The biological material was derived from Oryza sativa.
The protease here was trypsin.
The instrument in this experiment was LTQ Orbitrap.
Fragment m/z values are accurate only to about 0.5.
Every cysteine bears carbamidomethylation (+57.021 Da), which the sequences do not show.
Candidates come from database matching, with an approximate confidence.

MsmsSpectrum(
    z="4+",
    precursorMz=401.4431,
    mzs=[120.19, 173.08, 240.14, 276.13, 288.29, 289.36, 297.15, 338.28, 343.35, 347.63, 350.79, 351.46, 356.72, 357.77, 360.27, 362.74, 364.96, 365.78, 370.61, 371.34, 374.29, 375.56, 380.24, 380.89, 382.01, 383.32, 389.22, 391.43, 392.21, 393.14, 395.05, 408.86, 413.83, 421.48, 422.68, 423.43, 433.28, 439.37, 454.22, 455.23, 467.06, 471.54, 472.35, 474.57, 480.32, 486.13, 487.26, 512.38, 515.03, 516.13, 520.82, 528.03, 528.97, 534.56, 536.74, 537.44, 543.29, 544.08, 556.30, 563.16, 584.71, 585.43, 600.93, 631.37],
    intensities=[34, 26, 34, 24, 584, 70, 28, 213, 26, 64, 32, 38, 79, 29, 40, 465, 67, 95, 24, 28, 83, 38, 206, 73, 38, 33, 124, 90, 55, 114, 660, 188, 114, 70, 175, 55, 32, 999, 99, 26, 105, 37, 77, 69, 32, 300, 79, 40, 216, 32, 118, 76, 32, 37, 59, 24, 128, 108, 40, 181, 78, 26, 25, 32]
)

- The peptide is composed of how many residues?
  Peptide length = 14 residues.

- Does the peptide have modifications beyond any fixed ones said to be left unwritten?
  None.

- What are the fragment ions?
  y2 +LR = 288.29 | y4 +CD = 563.16 | y6++ +PV = 380.24 | y12+++ = 467.06 | y13+++ +G = 486.13 | b8++ = 422.68 | b10++ +PV = 520.82 | b12+++ +CD = 439.37 | b8-H2O++ = 413.83

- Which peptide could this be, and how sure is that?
  FGHHGGNHPVCDLR
Confidence in the match: 0.99

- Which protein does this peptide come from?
  Carbamoyl phosphate synthase small chain, chloroplastic (CARA, Q6YV23), residues 355 to 368 (other genes whose proteins hold it: 3).

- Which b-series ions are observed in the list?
  b8, b10 and b12.

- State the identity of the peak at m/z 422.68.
  Ion b8++ is the peak at m/z 422.68: the first 8 residues (FGHHGGNH), charge 2+.